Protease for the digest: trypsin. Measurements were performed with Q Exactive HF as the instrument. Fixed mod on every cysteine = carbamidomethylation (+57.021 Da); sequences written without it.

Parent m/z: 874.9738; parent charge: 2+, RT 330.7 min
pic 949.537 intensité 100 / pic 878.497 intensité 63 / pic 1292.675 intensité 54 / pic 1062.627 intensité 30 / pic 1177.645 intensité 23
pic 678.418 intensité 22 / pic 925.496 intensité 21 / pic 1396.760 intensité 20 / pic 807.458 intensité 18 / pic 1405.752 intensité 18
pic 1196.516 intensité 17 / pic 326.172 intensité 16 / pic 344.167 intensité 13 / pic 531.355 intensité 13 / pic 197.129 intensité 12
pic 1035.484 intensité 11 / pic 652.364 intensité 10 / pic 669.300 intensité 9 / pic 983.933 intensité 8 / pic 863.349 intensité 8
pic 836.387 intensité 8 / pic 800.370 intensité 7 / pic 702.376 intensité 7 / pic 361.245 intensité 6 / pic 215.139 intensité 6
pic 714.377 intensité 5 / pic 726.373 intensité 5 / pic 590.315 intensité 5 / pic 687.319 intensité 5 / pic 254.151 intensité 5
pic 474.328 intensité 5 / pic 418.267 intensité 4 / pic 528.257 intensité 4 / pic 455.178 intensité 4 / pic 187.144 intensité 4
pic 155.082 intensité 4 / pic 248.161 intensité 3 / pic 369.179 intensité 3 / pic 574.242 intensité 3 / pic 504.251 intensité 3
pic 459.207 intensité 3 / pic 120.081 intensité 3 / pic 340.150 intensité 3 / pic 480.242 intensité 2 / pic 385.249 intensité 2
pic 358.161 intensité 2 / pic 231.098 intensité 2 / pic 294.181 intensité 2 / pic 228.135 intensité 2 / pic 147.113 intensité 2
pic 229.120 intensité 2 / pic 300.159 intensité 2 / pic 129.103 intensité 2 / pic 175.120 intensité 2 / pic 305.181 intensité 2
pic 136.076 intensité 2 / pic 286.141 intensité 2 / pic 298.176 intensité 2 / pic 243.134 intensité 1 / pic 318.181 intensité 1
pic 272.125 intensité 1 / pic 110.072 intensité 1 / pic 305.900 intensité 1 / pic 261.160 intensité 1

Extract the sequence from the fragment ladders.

The neutral mass calculated from the precursor m/z 874.9738 and charge 2+ is 1747.933 Da.

y ladder (C-terminus first), start = water + proton (19.018):
y1 147.113: +128.095 = K
y2 248.161: +101.048 = T
y3 361.245: +113.084 = L/I
y4 474.328: +113.083 = L/I
y5 531.355: +57.027 = G
y6 678.418: +147.063 = F
y7 807.458: +129.040 = E
y8 878.497: +71.039 = A
y9 949.537: +71.040 = A
y10 1062.627: +113.090 = L/I
y11 1177.645: +115.018 = D
y12 1292.675: +115.030 = D
y13 1405.752: +113.077 = L/I
MH+ minus the last y ion: 343.19 = a gap, not read here

The b ladder begins at 1.007 (a proton) and is read from the N-terminus:
b2 215.139: +214.132 = possibly L/I + T (order not shown)
b 687.319: +472.180 = a gap, not read here

Joining the ladders at b 215.139 and y 1405.752: 129.06 = E

So far the sequence reads {214.132}ELDDLAAEFGLLTK, with masses in place of the unread parts. Mass does not tell L from I, so L stands for either.

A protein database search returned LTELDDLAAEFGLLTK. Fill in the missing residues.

214.132 = LT (calculated 214.132)
The whole peptide comes to 1747.924 Da, against 1747.933 measured.

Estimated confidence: 99%
Fragment ions:
120.081,imm F
129.103,y1-H2O
147.113,y1
187.144,a2
197.129,b2-H2O
215.139,b2
229.120,int LD
231.098,int TE
243.134,int EL
248.161,y2
272.125,int AAE
318.181,int FGL
326.172,b3-H2O
340.150,int ELD-H2O
358.161,int ELD
361.245,y3
459.207,int TELD
474.328,y4
531.355,y5
678.418,y6
687.319,b6
807.458,y7
878.497,y8
949.537,y9
1062.627,y10
1177.645,y11
1292.675,y12
1405.752,y13
Looks chimeric with: GPVVDELISSVSFLASK (2+, m/z 874.48): b2 155.082, b3 254.151, y3 305.181, y4 418.267, y6 652.364, y9 925.496